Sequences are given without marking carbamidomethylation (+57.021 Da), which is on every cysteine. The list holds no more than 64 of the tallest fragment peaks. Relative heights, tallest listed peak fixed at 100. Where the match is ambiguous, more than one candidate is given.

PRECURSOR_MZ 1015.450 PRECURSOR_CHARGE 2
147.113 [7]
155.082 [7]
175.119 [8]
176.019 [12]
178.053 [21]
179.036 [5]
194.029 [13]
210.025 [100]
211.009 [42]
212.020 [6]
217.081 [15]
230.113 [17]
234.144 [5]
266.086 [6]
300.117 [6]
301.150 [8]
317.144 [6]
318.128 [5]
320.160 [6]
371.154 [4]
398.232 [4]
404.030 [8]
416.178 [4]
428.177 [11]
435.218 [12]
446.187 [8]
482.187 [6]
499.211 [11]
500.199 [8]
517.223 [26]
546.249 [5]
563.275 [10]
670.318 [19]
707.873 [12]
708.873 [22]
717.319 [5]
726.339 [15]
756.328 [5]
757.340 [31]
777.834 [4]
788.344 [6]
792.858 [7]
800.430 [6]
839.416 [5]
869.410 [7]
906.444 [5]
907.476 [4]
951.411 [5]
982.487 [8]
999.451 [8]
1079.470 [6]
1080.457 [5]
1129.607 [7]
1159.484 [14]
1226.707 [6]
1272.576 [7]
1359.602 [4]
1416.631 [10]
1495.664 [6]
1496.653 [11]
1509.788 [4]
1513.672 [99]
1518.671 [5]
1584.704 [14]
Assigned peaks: y13 = 1513.672, y13²⁺ = 757.340, b5 = 517.223, int(TQ) = 230.113, y6 = 726.339, b2 = 217.081, y14 = 1584.704, y9 = 1159.484, y4 = 435.218, y13-NH3 = 1496.653, b5-H2O = 499.211, b4-H2O = 428.177, y12 = 1416.631, y5 = 563.275, b4 = 446.187, int(TQA) = 301.150, y8 = 999.451, b5-NH3 = 500.199, y1 = 147.113, y14²⁺ = 792.858, int(PG) = 155.082, y10 = 1272.576, b3-H2O = 300.117, y13-H2O = 1495.664, y2 = 234.144, y7 = 839.416, b3 = 318.128, y5-NH3 = 546.249, int(DTQA) = 416.178, y11 = 1359.602
Interpretation: TDTQAPGSLCCLYQSNSK
Conf.: confident, 99%
Modifications: only the fixed ones | Share of listed intensity explained: 51% | Backbone bonds with an ion: 15 of 17 | Protein: Chromodomain-helicase-DNA-binding protein 6 (Chd6, A3KFM7) | Position in protein: 1620-1637 | Taxon: Mus musculus | Precursor neutral mass: 2028.885 Da | Residues the ladder does not order: T1-D2, S15-N16

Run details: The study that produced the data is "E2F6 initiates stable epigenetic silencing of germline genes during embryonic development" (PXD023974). Sample source (organism): Mus musculus. Conditions of this sample: strain: E14TG2a embryonic stem cells; material: nuclear extract; genotype: control (no tagged E2F6); treatment: anti-HA immunoprecipitation. MS/MS acquired on Q Exactive Plus.